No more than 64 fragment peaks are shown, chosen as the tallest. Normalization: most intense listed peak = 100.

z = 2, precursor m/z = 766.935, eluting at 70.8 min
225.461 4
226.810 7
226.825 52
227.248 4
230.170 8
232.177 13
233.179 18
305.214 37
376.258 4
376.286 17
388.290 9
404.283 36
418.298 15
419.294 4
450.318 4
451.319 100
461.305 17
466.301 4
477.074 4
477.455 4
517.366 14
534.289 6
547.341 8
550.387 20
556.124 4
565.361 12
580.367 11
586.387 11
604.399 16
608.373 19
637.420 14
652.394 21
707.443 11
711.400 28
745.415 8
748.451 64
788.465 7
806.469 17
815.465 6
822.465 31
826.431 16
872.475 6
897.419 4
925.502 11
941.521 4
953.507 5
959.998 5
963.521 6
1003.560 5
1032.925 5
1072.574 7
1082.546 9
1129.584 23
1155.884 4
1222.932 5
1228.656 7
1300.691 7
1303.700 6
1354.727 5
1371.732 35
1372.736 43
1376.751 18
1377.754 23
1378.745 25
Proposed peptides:
- (tmtpro)-VGFVDMQ(deam)K(tmtpro) (almost certain, 99%)
Elemental formula: C57[13C]14H115N11[15N]4O19S; Monoisotopic mass: 1531.8565 Da; Intensity explained: 39%; Source protein: OmpH protein (ompH, Q6MMX8); Taxon: Bdellovibrio bacteriovorus; Measured neutral mass: 1531.855 Da
Identified fragments: {"tag ion": 305.214, "a_1": 376.286, "b_1": 404.283, "y_1": 451.319, "b_2": 461.305, "y_2": 580.367, "b_3": 608.373, "b_4": 707.443, "y_3": 711.400, "b_5": 822.465, "y_4": 826.431, "y_5": 925.502, "b_6": 953.507, "y_6": 1072.574, "b_7": 1082.546, "y_7": 1129.584}

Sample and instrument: Proteins were cut into peptides with trypsin. Run on Orbitrap Fusion Lumos.